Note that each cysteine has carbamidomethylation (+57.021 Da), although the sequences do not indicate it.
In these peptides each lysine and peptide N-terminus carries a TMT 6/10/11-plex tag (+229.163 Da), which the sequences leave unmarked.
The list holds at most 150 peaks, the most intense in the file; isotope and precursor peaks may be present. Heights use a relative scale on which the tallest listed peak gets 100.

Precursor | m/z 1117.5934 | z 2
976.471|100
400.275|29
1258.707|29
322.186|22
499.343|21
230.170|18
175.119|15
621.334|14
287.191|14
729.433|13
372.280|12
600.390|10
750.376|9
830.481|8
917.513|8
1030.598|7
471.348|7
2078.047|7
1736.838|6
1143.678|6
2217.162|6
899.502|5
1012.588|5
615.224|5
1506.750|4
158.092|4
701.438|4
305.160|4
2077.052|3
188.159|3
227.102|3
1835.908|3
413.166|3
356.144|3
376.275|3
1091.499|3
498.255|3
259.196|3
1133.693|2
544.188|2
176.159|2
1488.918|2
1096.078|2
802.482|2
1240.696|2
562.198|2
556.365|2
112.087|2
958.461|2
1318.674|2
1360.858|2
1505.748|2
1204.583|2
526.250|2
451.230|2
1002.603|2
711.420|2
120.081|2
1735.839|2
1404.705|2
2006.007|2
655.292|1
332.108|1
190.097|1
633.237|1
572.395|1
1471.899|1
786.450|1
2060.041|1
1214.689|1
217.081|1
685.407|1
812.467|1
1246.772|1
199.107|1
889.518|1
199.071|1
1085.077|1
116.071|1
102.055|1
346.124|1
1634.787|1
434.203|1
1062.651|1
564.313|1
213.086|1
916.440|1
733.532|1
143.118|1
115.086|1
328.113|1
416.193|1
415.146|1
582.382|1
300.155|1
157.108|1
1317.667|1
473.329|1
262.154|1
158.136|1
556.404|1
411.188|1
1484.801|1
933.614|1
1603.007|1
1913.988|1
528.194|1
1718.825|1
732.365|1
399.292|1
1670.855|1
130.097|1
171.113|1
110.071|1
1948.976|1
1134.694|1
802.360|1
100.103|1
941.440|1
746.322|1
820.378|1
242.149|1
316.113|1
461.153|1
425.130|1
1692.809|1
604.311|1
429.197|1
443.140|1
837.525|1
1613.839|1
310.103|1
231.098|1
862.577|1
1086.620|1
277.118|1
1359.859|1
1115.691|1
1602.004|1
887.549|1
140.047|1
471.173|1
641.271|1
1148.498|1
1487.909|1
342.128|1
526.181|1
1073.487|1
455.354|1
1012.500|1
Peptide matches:
1. GLVTETSLLDPEEGIEFR | 99%
PTMs: only the fixed ones
Chemical formula: C96[13C]4H161N22[15N]O34
Matched intensity: 79%
Bond coverage: 16 of 17
Protein: Citrate synthase (NEMVEDRAFT_v1g82156, A7RI62)
Order taken from the database: P11-E12
Ions assigned: 102.055 is imm E | 112.087 is imm R-17 | 120.081 is imm F | 143.118 is internal GI-28 | 157.108 is y1-18 | 158.092 is y1-17 | 171.113 is internal GI | 175.119 is y1 | 199.107 is internal PE-28 | 213.086 is internal DP | 227.102 is internal PE | 230.170 is intact tag | 231.098 is internal TE | 259.196 is a1 | 277.118 is internal EF | 287.191 is b1 | 300.155 is internal EGI | 305.160 is y2-17 | 316.113 is internal EEG | 322.186 is y2 | 342.128 is internal DPE | 356.144 is internal PEE | 372.280 is a2 | 400.275 is b2 | 413.166 is internal PEEG | 429.197 is internal EEGI | 434.203 is y3-17 | 451.230 is y3 | 471.173 is internal DPEE | 471.348 is a3 | 499.343 is b3 | 526.250 is internal PEEGI | 564.313 is y4 | 572.395 is a4 | 582.382 is b4-18 | 600.390 is b4 | 604.311 is y5-17 | 621.334 is y5 | 655.292 is internal PEEGIE | 701.438 is a5 | 711.420 is b5-18 | 729.433 is b5 | 732.365 is y6-18 | 750.376 is y6 | 802.482 is a6 | 812.467 is b6-18 | 830.481 is b6 | 889.518 is a7 | 899.502 is b7-18 | 917.513 is b7 | 958.461 is y8-18 | 976.471 is y8 | 1002.603 is a8 | 1012.588 is b8-18 | 1030.598 is b8 | 1073.487 is y9-18 | 1091.499 is y9 | 1115.691 is a9 | 1143.678 is b9 | 1204.583 is y10 | 1240.696 is b10-18 | 1258.707 is b10 | 1317.667 is y11 | 1404.705 is y12 | 1484.801 is b12 | 1505.748 is y13 | 1613.839 is b13 | 1634.787 is y14 | 1670.855 is b14 | 1735.839 is y15

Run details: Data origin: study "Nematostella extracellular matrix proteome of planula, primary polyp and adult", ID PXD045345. Sample from Nematostella vectensis. Experimental condition: material: decellularized mesoglea (extracellular matrix). Digestion protease: trypsin. Instrument used: Q Exactive.